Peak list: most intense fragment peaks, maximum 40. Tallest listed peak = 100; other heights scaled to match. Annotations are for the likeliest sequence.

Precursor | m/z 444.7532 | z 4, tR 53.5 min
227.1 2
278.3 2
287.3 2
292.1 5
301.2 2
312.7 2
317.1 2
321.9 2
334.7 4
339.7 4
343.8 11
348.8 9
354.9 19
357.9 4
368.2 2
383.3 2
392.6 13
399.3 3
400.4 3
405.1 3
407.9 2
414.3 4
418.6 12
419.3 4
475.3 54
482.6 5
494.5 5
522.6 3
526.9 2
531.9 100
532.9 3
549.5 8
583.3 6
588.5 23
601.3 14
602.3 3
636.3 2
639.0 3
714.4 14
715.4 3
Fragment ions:
y9 3+	354.9
y10 3+	392.6
b3	399.3
b7 2+	414.3
y7 2+	418.6
y8 2+	475.3
y9 2+	531.9
b5-H2O	583.3
y10 2+	588.5
b5	601.3
b5 iso1	602.3
y11 2+	639.0
b6	714.4
b6 iso1	715.4
Rank 1: LRETTIIITVMDKDK
Reliability: confident, 99%
Modifications: none | Precursor mass error: -1.4 ppm | Share of listed intensity explained: 74% | Bonds covered: 6 of 14 | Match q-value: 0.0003 | Measured neutral mass: 1774.984 Da | Order not shown by the fragments: L1-E3, T9-K15

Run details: Species listed for the study: Mus musculus and Rattus norvegicus. Experimental condition: material: brain membrane fraction; treatment: affinity purification with anti-TAFA2; method: Orbitrap Elite, CID top10. The peptides result from digestion with trypsin. Which fragmentation method? CID. Fragment tolerance: 0.5 m/z.